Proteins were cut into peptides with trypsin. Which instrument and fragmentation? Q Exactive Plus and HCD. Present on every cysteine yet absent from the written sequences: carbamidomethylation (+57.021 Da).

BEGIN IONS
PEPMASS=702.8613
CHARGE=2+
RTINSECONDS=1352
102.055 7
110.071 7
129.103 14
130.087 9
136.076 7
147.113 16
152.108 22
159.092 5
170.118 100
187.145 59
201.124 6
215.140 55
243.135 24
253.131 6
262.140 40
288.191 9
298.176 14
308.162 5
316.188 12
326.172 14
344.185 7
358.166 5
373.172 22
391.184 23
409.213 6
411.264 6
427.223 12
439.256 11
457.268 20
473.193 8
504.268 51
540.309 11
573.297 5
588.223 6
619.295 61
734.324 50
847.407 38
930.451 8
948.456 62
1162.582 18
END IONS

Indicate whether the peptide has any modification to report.
Yes, it is modified: hydroxyisobutyrylation on K3.

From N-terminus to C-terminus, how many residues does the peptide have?
11 residues.

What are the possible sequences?
* LEK[+86.0368]TIDDLEDK, 0.90

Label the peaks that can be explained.
948.456: y8, 619.295: y5, 215.140: a2, 504.268: y4, 734.324: y6, 262.140: y2, 847.407: y7, 243.135: b2, 391.184: y3, 373.172: y3-H2O, 457.268: b3, 1162.582: y9, 147.113: y1, 326.172: int EK[+86.0368]-H2O, 298.176: int K[+86.0368]T-H2O, 129.103: y1-H2O, 316.188: int K[+86.0368]T, 540.309: b4-H2O, 439.256: b3-H2O, 288.191: int K[+86.0368]T-CO, 130.087: y1-NH3, 930.451: y8-H2O, 102.055: E immonium, 344.185: int EK[+86.0368]

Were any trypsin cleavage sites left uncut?
No missed sites.